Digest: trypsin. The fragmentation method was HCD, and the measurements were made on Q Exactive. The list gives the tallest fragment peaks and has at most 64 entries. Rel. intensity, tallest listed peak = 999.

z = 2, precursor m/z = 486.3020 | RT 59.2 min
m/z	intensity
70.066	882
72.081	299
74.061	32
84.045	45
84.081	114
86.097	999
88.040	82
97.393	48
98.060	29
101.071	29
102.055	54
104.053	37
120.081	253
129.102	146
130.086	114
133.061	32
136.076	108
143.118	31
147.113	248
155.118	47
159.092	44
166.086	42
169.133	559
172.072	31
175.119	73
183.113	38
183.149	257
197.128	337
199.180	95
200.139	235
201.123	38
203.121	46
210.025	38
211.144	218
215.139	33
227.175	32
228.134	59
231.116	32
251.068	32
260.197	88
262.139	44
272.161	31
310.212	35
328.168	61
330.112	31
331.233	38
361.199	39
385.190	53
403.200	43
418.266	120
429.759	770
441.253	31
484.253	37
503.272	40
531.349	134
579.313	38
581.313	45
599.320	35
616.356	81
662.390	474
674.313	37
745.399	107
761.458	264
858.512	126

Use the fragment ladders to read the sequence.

The precursor at m/z 486.3020, charge 2+, has a neutral mass of 970.589 Da.

y series, C-terminal end first, starting from the mass of water plus a proton (19.018):
y1 147.113: +128.095 = K
y2 260.197: +113.084 = L/I
y3 331.233: +71.036 = A
y4 418.266: +87.033 = S
y5 531.349: +113.083 = L/I
y6 662.390: +131.041 = M
y7 761.458: +99.068 = V
y8 858.512: +97.054 = P
How far from the last y ion to MH+? 113.08 = L/I

b series, N-terminal end first, starting from the mass of a proton (1.007):
b2 211.144: +210.137 = possibly L/I + P
b3 310.212: +99.068 = V
b4 441.253: +131.041 = M

Matched peptide: LPVMISAIK. Calculated mass: 970.589 Da. Note that the steps do not separate L from I.

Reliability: 99%
Peak labels:
* 86.10 = immonium L/I
* 70.07 = immonium P
* 429.76 = y(8)(2+)
* 169.13 = int(PV-CO)
* 662.39 = y(6)
* 197.13 = int(PV)
* 72.08 = immonium V
* 761.46 = y(7)
* 183.15 = a(2)
* 147.11 = y(1)
* 211.14 = b(2)
* 129.10 = y(1)-H2O
* 531.35 = y(5)
* 858.51 = y(8)
* 418.27 = y(4)
* 130.09 = y(1)-NH3
* 84.08 = immonium K-NH3
* 260.20 = y(2)
* 328.17 = int(PVM)
* 203.12 = int(VM-CO)
* 403.20 = int(MISA)
* 201.12 = y(4)-NH3(2+)
* 331.23 = y(3)
* 104.05 = immonium M
* 310.21 = b(3)
* 599.32 = int(PVMISA)
* 231.12 = int(VM)
* 441.25 = b(4)
* 272.16 = int(ISA)